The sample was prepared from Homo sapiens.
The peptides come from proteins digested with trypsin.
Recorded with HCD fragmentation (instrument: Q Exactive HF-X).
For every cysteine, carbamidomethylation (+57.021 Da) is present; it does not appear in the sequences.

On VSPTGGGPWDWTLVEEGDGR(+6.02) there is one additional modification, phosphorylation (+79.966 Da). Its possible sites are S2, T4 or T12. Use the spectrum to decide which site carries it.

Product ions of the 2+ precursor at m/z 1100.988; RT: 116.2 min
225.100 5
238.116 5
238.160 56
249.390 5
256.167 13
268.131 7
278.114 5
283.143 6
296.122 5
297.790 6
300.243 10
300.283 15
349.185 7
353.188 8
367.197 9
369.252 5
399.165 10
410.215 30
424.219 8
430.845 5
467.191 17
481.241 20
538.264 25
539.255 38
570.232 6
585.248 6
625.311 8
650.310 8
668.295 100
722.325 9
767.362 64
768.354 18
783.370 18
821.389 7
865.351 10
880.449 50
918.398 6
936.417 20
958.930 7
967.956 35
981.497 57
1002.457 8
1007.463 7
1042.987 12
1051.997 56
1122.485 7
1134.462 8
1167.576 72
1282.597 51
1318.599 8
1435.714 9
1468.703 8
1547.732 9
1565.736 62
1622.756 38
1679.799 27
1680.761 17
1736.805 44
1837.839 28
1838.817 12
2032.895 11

VS(+79.97)PTGGGPWDWTLVEEGDGR(+6.02), with S2 as the site. Modification at S2 explains y18++ at 967.956 and y17 at 1837.839; modification at T4 does not. A fit to y9 at 981.497, y10 at 1167.576 and y13 at 1565.736 is obtained with S2 and not with T12.

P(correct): 99%
Peak assignments: y6 (668.30), y10 (1167.58), y7 (767.36), y13 (1565.74), y9 (981.50), y2 (238.16), p-H3PO4++ (1052.00), y11 (1282.60), y8 (880.45), y16 (1736.81), y14 (1622.76), y5 (539.26), y18++ (967.96), y4 (410.22), y17 (1837.84), y15 (1679.80), b7-H3PO4 (538.26), b10-H3PO4 (936.42), b6-H3PO4 (481.24), y13++ (783.37), PWD internal (399.17), b14-H3PO4 (1435.71), y13-H2O (1547.73), b4-H3PO4 (367.20), y19-H3PO4++ (1002.46), b5-H3PO4 (424.22), y12 (1468.70), y3 (353.19), b11-H3PO4 (1122.49), b9-H3PO4 (821.39), PWDW internal (585.25)